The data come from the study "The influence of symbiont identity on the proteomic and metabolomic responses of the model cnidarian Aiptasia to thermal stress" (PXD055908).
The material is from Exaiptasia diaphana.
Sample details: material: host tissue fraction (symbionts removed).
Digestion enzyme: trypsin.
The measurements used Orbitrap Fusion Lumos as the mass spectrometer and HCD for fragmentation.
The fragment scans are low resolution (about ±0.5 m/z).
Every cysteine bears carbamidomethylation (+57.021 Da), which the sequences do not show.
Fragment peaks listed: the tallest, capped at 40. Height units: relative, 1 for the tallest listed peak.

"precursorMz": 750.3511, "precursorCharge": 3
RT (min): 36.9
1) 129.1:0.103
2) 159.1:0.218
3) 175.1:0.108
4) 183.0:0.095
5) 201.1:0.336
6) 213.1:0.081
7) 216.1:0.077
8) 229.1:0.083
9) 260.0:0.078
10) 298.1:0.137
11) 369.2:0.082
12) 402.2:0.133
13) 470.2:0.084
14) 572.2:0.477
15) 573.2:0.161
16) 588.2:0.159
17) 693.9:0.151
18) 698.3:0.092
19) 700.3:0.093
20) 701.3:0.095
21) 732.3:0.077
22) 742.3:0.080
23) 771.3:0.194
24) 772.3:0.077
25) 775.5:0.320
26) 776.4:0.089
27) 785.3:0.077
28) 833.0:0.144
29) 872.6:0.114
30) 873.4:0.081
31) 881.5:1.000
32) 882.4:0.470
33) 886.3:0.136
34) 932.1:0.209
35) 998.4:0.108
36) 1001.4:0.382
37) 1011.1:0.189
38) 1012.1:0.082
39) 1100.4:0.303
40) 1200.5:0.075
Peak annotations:
175.1,y1 +R
572.2,y5
771.3,y7 +AK
998.4,y9 +QV
1200.5,y11 +SD
693.9,y13^2 +GE
833.0,y15^2 +DY
881.5,y16^2 +P
588.2,y16^3
932.1,y17^2 +T
1011.1,y19^2 +SA
229.1,b2 +EV
298.1,b3-H2O
369.2,b4-H2O
470.2,b5-H2O
201.1,a2
700.3,y6 or b7
775.5,y14^2 or b15^2
573.2,y5+i
772.3,y7+i
First choice: EVSATPDYGESDQVAKPQGDR, confident
Elemental formula: C93H145N27O38 | Theoretical neutral mass: 2248.0244 Da | Error: +3.1 ppm | Explained intensity: 59% | Bonds covered: 10 of 20 | Protein's organism: Exaiptasia diaphana | Precursor neutral mass: 2248.031 Da | Cleavage: one end was not made by the enzyme | Stretches of unproven order: E1-V2, S3-A4, D7-Y8, G9-E10, S11-D12, Q13-V14, A15-K16, P17-D20